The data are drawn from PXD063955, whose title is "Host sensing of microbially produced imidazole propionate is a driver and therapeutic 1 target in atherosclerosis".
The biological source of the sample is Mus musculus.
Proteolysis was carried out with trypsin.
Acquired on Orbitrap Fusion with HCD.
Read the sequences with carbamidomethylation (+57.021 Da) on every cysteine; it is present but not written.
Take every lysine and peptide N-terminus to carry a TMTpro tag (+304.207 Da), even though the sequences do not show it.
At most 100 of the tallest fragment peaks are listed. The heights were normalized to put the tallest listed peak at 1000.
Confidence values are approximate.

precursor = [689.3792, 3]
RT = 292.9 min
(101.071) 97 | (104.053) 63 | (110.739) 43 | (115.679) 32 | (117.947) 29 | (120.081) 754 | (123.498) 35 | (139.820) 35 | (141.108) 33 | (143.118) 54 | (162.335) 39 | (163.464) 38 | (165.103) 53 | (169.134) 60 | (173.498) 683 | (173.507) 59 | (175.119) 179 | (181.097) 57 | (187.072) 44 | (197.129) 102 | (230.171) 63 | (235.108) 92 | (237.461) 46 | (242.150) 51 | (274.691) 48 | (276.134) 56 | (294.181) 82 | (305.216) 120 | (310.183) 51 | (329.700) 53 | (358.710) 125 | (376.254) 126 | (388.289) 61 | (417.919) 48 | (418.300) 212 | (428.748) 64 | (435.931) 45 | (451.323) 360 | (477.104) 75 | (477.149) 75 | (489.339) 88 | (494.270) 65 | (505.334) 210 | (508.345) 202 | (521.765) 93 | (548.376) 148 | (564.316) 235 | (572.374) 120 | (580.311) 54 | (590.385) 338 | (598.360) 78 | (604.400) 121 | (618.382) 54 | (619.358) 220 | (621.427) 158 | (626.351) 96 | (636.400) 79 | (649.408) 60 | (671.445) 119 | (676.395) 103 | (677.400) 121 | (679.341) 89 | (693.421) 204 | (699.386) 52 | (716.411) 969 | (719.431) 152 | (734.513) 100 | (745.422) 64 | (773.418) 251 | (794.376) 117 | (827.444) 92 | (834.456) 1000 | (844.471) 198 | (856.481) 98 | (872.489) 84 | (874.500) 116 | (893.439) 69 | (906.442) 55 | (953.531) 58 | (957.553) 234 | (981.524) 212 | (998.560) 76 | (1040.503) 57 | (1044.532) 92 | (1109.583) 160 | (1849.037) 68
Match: LSVDDFQLQPPVTFR
Confidence: 99%
Mods: only the fixed ones | Chemical formula: C89[13C]7H149N21[15N]2O27 | Calculated mass: 2065.1169 Da | Precursor error: -0.5 ppm | Share of listed intensity explained: 47% | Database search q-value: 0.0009 | Source protein: Nucleoplasmin-3 (Npm3, Q9CPP0) | Protein positions: 109-123 | Precursor neutral mass: 2065.116 Da | Order taken from the database: P11-F14
Fragment annotation: 101.071: imm Q, 120.081: imm F, 169.134: internal PV-28, 175.119: y1, 197.129: internal PV, 242.150: internal QL, 276.134: internal FQ, 294.181: internal PPV, 305.216: cleaved tag, 310.183: y5^2, 358.710: y6^2, 418.300: b1, 505.334: b2, 604.400: b3, 619.358: y5, 699.386: y6-17, 716.411: y6, 719.431: b4, 827.444: y7-17, 834.456: b5, 844.471: y7, 953.531: a6, 957.553: y8, 981.524: b6, 1109.583: b7